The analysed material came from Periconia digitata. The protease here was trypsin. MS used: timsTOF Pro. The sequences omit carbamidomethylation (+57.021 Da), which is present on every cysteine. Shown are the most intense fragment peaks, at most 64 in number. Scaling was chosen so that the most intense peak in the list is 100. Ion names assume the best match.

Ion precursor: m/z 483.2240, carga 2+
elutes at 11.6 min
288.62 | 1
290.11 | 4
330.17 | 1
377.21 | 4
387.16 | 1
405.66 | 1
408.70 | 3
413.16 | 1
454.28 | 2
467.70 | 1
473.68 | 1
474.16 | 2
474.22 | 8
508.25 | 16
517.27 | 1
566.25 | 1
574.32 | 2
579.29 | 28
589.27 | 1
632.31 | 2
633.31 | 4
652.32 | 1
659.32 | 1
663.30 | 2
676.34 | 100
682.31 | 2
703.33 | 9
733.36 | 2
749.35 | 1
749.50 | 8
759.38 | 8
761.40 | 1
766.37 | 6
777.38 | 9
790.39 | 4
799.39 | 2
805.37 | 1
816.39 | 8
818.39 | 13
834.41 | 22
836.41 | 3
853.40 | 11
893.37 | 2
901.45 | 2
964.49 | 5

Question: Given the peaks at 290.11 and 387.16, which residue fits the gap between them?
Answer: The peaks are 97.05 apart, matching proline (P) with residue mass 97.05.

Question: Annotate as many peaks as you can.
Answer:
m/z 676.34: y6
m/z 579.29: y5
m/z 834.41: y8
m/z 508.25: y4
m/z 777.38: y7
m/z 474.22: precursor-H2O++
m/z 816.39: y8-H2O
m/z 759.38: y7-H2O
m/z 377.21: y3
m/z 290.11: b3
m/z 408.70: y8-H2O++
m/z 659.32: y6-NH3
m/z 387.16: b4

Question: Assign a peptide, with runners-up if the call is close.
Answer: MGTPAMTTR
P(correct): 99%

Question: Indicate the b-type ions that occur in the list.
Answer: b3 and b4.

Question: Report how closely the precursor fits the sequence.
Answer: theoretical_mz=483.2308; error=-14.0 ppm.

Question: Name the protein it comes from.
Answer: Serine hydroxymethyltransferase (PDIGIT_LOCUS7655, A0A9W4XJU3), residues 436 to 444.